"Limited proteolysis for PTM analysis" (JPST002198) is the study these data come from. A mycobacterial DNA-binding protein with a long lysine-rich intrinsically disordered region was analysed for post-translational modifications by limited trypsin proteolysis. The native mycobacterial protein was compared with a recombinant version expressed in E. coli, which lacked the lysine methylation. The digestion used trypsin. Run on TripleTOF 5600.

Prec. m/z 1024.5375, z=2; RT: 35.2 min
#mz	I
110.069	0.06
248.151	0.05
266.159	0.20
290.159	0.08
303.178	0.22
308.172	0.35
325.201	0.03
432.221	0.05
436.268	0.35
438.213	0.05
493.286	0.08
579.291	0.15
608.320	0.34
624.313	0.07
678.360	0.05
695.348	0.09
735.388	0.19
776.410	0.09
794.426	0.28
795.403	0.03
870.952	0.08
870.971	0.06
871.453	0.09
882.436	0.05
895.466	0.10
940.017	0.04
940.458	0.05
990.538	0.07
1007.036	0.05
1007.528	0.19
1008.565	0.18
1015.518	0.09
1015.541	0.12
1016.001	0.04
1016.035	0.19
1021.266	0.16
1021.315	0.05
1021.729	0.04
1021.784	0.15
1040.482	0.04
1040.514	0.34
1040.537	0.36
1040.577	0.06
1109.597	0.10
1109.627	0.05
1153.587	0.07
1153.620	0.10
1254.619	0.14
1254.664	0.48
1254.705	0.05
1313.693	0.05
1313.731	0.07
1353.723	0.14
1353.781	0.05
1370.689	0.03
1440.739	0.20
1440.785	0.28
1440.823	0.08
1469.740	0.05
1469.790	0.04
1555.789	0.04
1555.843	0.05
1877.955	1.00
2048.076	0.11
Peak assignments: imm. H at 110.069, b3-H2O at 290.159, y2 at 303.178, b3 at 308.172, y3 at 432.221, b4 at 436.268, internal HKGD at 438.213, b5 at 493.286, y4 at 579.291, b6 at 608.320, y5 at 678.360, b7 at 695.348, y6 at 735.388, b8-H2O at 776.410, b8 at 794.426, y16(2+) at 870.952, y16(2+) M+1 at 871.453, y7 at 882.436, b9 at 895.466, b10-H2O at 990.538, b10 at 1008.565, parent-H2O(2+) at 1015.518, parent-NH3(2+) at 1016.035, y9 at 1040.514, b11 at 1109.597, y10 at 1153.587, y11 at 1254.664, b13 at 1313.693, y12 at 1353.723, b14 at 1370.689, y13 at 1440.739, b15 at 1469.790, y14 at 1555.789, y17 at 1877.955
Leading candidate: AVHKGDSVTITGFGVFEQR 0.99
Modifications: none | Elemental formula: C91H142N26O28 | Monoisotopic mass: 2047.0487 Da | Mass error: +5.7 ppm | Explained intensity: 67% | Bonds covered: 16 of 18